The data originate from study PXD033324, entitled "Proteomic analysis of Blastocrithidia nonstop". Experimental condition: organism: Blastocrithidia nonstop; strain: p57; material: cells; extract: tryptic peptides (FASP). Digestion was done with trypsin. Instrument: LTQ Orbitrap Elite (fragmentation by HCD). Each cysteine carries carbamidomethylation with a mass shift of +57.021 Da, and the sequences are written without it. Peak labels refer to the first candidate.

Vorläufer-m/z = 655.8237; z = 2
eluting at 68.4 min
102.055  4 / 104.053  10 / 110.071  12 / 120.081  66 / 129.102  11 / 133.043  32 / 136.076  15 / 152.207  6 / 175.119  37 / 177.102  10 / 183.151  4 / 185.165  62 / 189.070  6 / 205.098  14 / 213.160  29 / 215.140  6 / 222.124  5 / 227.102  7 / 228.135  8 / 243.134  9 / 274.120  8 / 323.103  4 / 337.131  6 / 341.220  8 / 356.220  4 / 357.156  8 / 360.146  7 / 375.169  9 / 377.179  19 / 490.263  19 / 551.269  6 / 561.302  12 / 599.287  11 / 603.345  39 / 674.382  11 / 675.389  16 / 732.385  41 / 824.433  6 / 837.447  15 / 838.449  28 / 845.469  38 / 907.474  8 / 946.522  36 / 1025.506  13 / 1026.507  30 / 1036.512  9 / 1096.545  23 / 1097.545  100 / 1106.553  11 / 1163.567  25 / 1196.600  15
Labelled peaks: [(175.119, "y1"), (377.179, "y3"), (490.263, "y4"), (603.345, "y5"), (732.385, "y6"), (845.469, "y7"), (946.522, "y8"), (1106.553, "y9"), (1163.567, "y10"), (205.098, "b2"), (360.146, "y3-NH3"), (177.102, "a2"), (337.131, "a3"), (356.220, "int LEL"), (375.169, "int CTL"), (102.055, "E immonium"), (120.081, "F immonium"), (133.043, "C(cam) immonium")]
Proposed peptide: FGCTLELISDR 99%
Modifications: only the fixed ones
Mass error: -0.6 ppm
Matched intensity: 45%
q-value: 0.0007
Residues whose order the peaks leave open: S9-D10